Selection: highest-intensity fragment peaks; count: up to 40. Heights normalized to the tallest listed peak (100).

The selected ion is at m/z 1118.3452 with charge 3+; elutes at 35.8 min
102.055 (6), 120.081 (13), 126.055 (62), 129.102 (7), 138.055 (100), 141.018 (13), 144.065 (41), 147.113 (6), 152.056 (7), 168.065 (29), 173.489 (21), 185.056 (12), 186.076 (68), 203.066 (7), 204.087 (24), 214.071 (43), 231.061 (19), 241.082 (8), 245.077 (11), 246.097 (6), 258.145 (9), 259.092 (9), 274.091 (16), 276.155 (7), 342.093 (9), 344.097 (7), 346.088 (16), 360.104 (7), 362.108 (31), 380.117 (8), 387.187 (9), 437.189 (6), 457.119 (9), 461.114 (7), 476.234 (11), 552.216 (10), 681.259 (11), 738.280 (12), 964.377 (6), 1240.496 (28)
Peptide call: EDDDDDDEEDDDEDDDDDDFDDEEAEEK [low]
Precursor neutral mass: 3352.014 Da
Peaks accounted for: {"a1": 102.055, "imm(F)": 120.081, "y1-H2O": 129.102, "y1": 147.113, "b2": 245.077, "y2-H2O": 258.145, "y2": 276.155, "b3-H2O": 342.093, "b3": 360.104, "y3-H2O": 387.187, "b4-H2O": 457.119, "y4": 476.234, "y8": 964.377}

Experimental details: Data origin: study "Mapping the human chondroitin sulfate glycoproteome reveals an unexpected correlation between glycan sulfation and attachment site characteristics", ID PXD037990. Experimental condition: organism: Homo sapiens; material: urine; clinical group: healthy; extract: strong anion exchange enriched chondroitin sulfate glycopeptides. The sample was digested using trypsin. Measured on Orbitrap Fusion (HCD).